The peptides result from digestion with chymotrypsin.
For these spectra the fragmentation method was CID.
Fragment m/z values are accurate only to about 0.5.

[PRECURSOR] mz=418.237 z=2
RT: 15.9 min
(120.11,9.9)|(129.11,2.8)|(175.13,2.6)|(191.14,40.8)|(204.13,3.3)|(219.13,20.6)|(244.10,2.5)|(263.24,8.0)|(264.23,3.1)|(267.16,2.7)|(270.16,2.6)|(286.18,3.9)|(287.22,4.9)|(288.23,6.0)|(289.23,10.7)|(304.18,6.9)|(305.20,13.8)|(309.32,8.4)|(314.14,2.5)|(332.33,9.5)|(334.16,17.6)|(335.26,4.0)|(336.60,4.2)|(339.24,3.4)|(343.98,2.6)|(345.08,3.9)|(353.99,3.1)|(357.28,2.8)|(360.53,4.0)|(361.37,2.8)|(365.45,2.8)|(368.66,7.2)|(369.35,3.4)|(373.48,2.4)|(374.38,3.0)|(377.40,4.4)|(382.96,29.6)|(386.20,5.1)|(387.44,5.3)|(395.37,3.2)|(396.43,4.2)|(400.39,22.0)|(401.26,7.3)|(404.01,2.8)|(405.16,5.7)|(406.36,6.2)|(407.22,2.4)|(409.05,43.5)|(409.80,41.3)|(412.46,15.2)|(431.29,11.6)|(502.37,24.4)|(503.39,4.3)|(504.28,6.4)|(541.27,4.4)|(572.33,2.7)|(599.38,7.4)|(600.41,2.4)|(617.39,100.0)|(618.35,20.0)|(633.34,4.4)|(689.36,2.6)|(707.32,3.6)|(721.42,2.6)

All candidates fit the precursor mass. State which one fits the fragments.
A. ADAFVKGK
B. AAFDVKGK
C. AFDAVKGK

C
Matching the b and y ions to the spectrum gives 9 for A, 8 for B and 13 for C.

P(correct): 99%
Peaks accounted for: 120.11 (imm. F); 129.11 (y1-H2O); 191.14 (a2); 204.13 (y2); 219.13 (b2); 309.32 (y6^2+); 332.33 (y3); 334.16 (b3); 382.96 (y7^2+); 405.16 (b4); 409.05 (precursor-H2O^2+); 431.29 (y4); 502.37 (y5); 503.39 (y5 iso1); 504.28 (b5); 599.38 (y6-H2O); 617.39 (y6); 618.35 (y6 iso1); 689.36 (b7)